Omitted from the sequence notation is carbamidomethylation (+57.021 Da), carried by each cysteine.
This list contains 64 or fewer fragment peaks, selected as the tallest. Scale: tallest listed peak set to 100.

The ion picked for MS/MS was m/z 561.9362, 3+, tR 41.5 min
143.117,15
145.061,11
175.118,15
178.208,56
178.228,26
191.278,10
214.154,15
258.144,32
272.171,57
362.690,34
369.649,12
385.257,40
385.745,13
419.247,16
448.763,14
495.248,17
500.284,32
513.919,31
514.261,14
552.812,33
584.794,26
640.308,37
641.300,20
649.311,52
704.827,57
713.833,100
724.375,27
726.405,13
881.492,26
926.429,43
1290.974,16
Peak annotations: b_2 at 145.061, y_1 at 175.118, b_3 at 258.144, y_2 at 272.171, y_6^2 at 362.690, y_3 at 385.257, y_4 at 500.284, y_12^3 at 513.919, y_9^2 at 584.794, y_10-18^2 at 640.308, y_10^2 at 649.311, y_11-18^2 at 704.827, y_11^2 at 713.833, y_6 at 724.375, y_8 at 926.429
Putative peptide: SGLEEK[GG]SDSHDIPR [99%]
Modifications: a diglycine remnant of ubiquitin on K6 | Chemical formula: C68H110N22O28 | Precursor error: +0.5 ppm | Bonds covered: 10 of 13 | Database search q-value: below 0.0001 | Protein match: Heme A synthase COX15 (COX15, Q7KZN9) | Location: 204-217 | Measured neutral mass: 1682.787 Da | Order not shown by the fragments: S1-G2, S7-D8, S9-H10

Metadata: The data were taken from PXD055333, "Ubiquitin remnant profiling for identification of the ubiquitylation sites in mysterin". The biological source of the sample is Homo sapiens. Sample conditions: strain: HEK293T; material: cells; genotype: mysterin RING finger mutant (H4014N) overexpression; extract: K-ε-GG ubiquitin remnant peptide enrichment. Protein digestion was performed with trypsin. Precursors were fragmented using HCD; instrument: Orbitrap Fusion Lumos.